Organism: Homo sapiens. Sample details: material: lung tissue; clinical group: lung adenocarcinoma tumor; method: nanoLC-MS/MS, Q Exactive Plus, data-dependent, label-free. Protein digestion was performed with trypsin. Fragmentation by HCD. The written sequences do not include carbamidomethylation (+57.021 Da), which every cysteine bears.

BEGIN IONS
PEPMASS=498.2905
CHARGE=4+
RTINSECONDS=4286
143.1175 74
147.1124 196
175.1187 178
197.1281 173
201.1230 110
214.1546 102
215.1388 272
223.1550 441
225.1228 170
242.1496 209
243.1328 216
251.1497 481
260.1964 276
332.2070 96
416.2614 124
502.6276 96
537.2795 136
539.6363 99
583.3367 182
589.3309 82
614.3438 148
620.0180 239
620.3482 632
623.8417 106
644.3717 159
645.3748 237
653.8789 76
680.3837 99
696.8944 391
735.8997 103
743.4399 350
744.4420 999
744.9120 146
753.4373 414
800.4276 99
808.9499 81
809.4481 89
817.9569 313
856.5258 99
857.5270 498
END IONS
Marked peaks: y1+ +K 147.1124, y2+ +L 260.1964, y9++ 589.3309, y11++ +SK 696.8944, y12++ +L 753.4373, y12+++ 502.6276, y13++ +E 817.9569, y14+++ +L 583.3367, b2+ +LQ 242.1496, y10-H2O++ 644.3717, y13-H2O++ 808.9499, y13-NH3++ 809.4481, b2-NH3+ 225.1228, a2+ 214.1546, internal LS 201.1230, internal LE-CO 215.1388, internal LE 243.1328
Shortlist:
- LQLELSKVREEFKELK at M+1 (90%)
Mods: none; Elemental formula: C90H153N23O27; Matched intensity: 37%; Protein: Prelamin-A/C (LMNA, P02545); Position in protein: 102-117; Taxon: Homo sapiens; Measured neutral mass: 1989.133 Da (M+1 peak); Residues whose order the peaks leave open: L1-Q2, S6-K7, V8-E14